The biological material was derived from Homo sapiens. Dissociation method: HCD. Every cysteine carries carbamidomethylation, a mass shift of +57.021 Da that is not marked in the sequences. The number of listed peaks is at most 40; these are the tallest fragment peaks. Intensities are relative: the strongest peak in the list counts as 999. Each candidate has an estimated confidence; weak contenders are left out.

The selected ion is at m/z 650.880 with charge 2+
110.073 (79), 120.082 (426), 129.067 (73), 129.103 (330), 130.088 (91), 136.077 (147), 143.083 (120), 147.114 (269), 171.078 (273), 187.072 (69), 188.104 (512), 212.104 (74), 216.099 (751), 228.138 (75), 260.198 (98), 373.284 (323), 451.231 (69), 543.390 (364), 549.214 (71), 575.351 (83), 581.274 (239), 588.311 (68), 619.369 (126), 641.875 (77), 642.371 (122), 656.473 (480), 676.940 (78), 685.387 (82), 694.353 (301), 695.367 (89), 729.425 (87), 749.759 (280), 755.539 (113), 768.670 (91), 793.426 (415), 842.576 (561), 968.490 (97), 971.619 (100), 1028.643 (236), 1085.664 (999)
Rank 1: NTGGESVLGLLLK
P(correct): 0.99
Modified residues: none; Theoretical neutral mass: 1299.7398 Da; Residues the ladder does not order: N1-T2, G9-L10
Marked peaks:
* 1085.66 = y11
* 216.10 = b2
* 842.58 = y8
* 188.10 = a2
* 656.47 = y6
* 543.39 = y5
* 129.10 = y1-H2O
* 373.28 = y3
* 147.11 = y1
* 1028.64 = y10
* 642.37 = precursor-NH3^2+
* 755.54 = y7
* 971.62 = y9
* 260.20 = y2
* 130.09 = y1-NH3
* 641.88 = precursor-H2O^2+
* 187.07 = int. GE